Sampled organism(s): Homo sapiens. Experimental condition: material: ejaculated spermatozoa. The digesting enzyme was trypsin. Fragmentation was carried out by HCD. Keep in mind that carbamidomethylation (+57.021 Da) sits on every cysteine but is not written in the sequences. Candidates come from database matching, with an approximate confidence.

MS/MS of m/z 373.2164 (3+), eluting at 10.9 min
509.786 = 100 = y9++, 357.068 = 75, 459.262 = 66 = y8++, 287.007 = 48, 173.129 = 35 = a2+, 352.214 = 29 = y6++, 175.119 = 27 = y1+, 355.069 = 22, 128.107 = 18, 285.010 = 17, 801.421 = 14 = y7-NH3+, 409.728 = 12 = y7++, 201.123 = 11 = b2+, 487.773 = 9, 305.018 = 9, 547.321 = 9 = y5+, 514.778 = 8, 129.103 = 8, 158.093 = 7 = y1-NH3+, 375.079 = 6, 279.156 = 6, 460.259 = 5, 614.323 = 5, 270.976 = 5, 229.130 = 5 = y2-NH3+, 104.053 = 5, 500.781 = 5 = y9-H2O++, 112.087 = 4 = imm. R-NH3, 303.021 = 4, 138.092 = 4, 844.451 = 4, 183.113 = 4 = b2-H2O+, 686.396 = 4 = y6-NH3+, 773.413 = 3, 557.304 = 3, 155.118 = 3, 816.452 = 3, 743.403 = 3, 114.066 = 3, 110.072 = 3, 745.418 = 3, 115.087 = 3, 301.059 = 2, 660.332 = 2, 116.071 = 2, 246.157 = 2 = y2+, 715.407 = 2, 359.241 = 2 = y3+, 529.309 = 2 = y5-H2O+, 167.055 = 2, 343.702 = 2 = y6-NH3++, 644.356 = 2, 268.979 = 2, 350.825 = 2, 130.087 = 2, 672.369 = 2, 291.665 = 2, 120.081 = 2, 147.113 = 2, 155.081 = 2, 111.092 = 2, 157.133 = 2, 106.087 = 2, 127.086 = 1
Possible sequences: {"VTVDRSTIAR": "confident"}
Modified residues: none | Molecular formula: C46H84N16O16 | Precursor mass error: +2.0 ppm | Matched intensity: 51% | Bonds covered: 8 of 9 | Protein: Ubiquitin conjugation factor E4 A (UBE4A, Q14139) | Residues the ladder does not order: S6-T7